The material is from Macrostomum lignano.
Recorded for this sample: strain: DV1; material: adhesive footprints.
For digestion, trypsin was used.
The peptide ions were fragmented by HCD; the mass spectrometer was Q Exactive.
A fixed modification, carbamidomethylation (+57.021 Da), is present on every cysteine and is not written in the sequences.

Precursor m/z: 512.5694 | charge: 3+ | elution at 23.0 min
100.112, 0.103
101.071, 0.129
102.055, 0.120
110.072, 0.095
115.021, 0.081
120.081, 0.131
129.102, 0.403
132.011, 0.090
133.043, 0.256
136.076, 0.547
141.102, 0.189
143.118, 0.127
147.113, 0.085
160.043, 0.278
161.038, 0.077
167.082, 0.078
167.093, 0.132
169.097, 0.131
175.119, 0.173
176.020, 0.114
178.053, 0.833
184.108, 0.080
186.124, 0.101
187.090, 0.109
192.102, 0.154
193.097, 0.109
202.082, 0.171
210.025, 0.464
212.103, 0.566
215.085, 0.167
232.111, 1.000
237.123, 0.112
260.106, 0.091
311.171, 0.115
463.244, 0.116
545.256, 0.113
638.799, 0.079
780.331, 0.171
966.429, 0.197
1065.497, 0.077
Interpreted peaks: 147.11 y1; 463.24 y3; 780.33 y6; 966.43 y8; 1065.50 y9; 638.80 y11++; 260.11 b2; 129.10 y1-H2O; 133.04 a1; 232.11 a2; 311.17 int VPN
Best candidate: CVPNVSVSDDCRK
P(correct): 99%
Close rivals: n/a
Calculated monoisotopic mass: 1534.6868 Da | Precursor error: -0.3 ppm | Explained intensity: 32% | Measured neutral mass: 1534.686 Da